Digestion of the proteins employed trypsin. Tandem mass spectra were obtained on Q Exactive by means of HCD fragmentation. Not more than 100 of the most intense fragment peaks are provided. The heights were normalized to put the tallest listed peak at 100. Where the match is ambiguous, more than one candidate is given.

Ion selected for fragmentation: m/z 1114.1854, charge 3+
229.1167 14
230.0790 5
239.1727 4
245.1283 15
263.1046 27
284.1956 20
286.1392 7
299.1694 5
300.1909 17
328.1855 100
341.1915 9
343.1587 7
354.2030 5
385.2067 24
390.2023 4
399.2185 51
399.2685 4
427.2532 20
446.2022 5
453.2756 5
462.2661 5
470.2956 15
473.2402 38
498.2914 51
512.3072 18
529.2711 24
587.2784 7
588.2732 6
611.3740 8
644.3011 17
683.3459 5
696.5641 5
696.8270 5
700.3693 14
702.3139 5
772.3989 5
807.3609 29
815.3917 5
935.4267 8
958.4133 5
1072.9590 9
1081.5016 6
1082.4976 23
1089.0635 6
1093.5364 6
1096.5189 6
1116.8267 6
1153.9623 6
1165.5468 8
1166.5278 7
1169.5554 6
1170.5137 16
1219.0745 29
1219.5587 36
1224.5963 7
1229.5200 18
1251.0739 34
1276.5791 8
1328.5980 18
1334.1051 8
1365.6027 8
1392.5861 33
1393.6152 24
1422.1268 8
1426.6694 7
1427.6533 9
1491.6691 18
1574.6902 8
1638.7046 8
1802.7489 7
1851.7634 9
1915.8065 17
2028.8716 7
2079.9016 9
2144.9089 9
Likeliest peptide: VDIVAINDPFIDLNYMVYM(+31.99)FQYDSTHGK (weak, 55%); or VDIVAINDPFIDLNYM(+31.99)VYMFQYDSTHGK (very weak, 35%)
The site of the modification is ambiguous.
Marked peaks, assuming the first:
internal IVA: 284.1956
internal AIN: 299.1694
a(3): 300.1909
b(3): 328.1855
y(3): 341.1915
internal IND: 343.1587
b(4): 427.2532
a(5): 470.2956
internal DPFI: 473.2402
b(5): 498.2914
y(5): 529.2711
b(6): 611.3740
y(6): 644.3011
internal PFIDLN: 700.3693
y(7): 807.3609
y(8): 935.4267
y(15)++: 958.4133
y(9): 1082.4976
y(20)++: 1251.0739
y(22)++: 1365.6027
y(23)++: 1422.1268
y(13): 1638.7046
y(15): 1915.8065
y(16): 2028.8716